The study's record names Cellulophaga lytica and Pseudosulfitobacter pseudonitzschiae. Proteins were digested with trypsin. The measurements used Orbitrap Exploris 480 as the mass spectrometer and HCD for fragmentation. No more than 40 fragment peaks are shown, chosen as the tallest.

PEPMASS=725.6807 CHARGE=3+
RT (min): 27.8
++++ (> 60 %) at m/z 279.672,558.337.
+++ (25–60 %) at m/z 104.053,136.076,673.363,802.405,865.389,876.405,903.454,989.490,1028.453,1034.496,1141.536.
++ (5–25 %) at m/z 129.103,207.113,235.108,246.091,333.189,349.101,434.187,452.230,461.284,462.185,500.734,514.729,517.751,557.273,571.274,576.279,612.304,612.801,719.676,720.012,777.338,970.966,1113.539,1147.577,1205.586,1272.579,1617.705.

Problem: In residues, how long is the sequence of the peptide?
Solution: Its length is 18 residues.

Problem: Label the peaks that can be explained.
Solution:
m/z 558.337: y5+
m/z 279.672: y5++
m/z 1028.453: b8+
m/z 1141.536: b9+
m/z 903.454: y8+
m/z 865.389: b7+
m/z 136.076: imm(Y)
m/z 1034.496: y9+
m/z 802.405: y7+
m/z 104.053: imm(M)
m/z 673.363: y6+
m/z 452.230: y8++
m/z 207.113: a2+
m/z 720.012: precursor-H2O+++ iso1
m/z 517.751: y9++
m/z 970.966: y16++
m/z 1617.705: b13+
m/z 1272.579: b10+
m/z 333.189: y3+
m/z 461.284: y4+
m/z 235.108: b2+
m/z 719.676: precursor-H2O+++
m/z 514.729: b8++
m/z 1113.539: a9+
m/z 571.274: b9++
m/z 1147.577: y10+

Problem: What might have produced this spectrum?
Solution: AYVDRMEYLMTEDPKASR
Certainty: 0.99

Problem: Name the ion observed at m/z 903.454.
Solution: Ion: y8+. m/z: 903.454. Corresponds to the last 8 residues (TEDPKASR), charge 1+.